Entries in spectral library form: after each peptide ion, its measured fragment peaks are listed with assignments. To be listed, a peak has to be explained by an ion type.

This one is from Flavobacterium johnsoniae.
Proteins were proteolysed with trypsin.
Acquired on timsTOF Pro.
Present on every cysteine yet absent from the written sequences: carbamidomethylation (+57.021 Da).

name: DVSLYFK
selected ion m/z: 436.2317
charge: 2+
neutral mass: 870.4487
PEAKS
294.180:32 (y2)
457.248:35 (y3)
560.268:3 (b5-18)
570.325:4 (y4)
640.333:4 (y5-17)
657.361:100 (y5)
P(correct): 95%

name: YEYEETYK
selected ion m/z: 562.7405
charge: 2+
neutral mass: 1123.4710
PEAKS
259.092:1 (internal EE)
265.116:29 (a2)
293.113:19 (b2)
310.177:4 (y2)
404.145:3 (internal EYE-18)
407.692:1 (y6-18^2)
411.221:11 (y3)
422.157:4 (internal EYE)
456.179:1 (b3)
523.200:10 (internal YEET)
540.270:16 (y4)
651.300:14 (y5-18)
669.308:25 (y5)
797.308:1 (b6-18)
832.373:100 (y6)
943.399:17 (y7-18)
961.412:37 (y7)
P(correct): 99%

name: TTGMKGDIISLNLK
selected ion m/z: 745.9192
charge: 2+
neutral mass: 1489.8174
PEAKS
242.112:15 (b3-18)
315.163:22 (internal SLN)
374.241:30 (y3)
574.358:43 (y5)
616.346:23 (y11^2)
687.434:20 (y6)
691.311:18 (b7)
776.390:15 (a8)
804.386:26 (b8)
917.464:27 (b9)
972.575:93 (y9)
986.507:47 (b10-18)
1004.503:25 (b10)
1100.660:67 (y10)
1231.628:25 (b12)
1288.732:100 (y12)
1389.769:37 (y13)
P(correct): 99%